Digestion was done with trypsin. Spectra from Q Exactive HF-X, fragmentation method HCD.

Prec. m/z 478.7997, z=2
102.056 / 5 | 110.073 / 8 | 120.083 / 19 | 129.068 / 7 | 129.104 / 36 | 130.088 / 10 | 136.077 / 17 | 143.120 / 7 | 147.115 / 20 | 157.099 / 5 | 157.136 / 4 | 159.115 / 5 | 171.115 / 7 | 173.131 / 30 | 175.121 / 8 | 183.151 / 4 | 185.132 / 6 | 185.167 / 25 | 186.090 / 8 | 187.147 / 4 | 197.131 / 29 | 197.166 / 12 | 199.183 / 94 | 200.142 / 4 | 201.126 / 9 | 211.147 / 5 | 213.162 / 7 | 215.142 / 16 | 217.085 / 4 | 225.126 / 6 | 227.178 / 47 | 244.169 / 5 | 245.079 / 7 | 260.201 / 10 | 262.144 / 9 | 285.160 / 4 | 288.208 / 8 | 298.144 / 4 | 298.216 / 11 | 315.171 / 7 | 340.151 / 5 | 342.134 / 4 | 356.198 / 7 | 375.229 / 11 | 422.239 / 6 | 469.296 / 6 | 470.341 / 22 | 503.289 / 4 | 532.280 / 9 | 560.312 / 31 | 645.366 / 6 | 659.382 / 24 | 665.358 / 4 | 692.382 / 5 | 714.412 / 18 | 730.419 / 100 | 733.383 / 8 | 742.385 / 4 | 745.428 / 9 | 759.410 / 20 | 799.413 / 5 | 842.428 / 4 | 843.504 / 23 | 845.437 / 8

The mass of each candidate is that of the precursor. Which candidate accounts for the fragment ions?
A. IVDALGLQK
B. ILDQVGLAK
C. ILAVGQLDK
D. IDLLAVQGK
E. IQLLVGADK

ILAVGQLDK, choice C.

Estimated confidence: 99%
Fragment ions: 147.115 is y1 | 262.144 is y2 | 375.229 is y3 | 503.289 is y4 | 560.312 is y5 | 659.382 is y6 | 730.419 is y7 | 843.504 is y8 | 227.178 is b2 | 298.216 is b3 | 129.104 is y1-H2O | 130.088 is y1-NH3 | 199.183 is a2 | 143.120 is internal AV-CO | 157.099 is internal VG | 157.136 is internal LA-CO | 171.115 is internal AV | 185.132 is internal LA | 186.090 is internal GQ | 285.160 is internal VGQ | 356.198 is internal AVGQ